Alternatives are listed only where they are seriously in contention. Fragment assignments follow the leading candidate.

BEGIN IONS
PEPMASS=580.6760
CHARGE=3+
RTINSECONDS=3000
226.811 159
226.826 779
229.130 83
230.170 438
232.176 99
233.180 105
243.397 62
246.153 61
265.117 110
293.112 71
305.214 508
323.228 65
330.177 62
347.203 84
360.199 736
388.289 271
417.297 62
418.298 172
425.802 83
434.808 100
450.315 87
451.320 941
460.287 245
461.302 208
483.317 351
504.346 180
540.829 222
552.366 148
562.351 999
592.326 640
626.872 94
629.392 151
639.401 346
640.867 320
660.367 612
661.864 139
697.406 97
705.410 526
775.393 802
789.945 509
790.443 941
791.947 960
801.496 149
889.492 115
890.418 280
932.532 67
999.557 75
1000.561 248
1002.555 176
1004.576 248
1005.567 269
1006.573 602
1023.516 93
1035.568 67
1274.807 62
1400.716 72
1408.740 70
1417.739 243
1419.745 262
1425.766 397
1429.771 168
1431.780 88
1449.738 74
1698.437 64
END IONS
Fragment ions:
229.13 y2-17
246.15 y2
305.21 intact tag
330.18 y3-17
347.20 y3
418.30 b1
425.80 b2^2
460.29 y4
483.32 b3^2
540.83 b4^2
640.87 b6^2
660.37 y6
661.86 y9^2
697.41 b7^2
775.39 y7
890.42 y8
Match: [TMTpro]-IK[TMTpro]N[Deamidated]DAELTAR - firm
Calculated monoisotopic mass: 1739.0074 Da | Mass error: -0.7 ppm | Intensity explained: 24% | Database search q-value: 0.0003 | Species: Bdellovibrio bacteriovorus

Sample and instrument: The protein sample was treated with trypsin for digestion. Analysis was carried out on Orbitrap Fusion Lumos.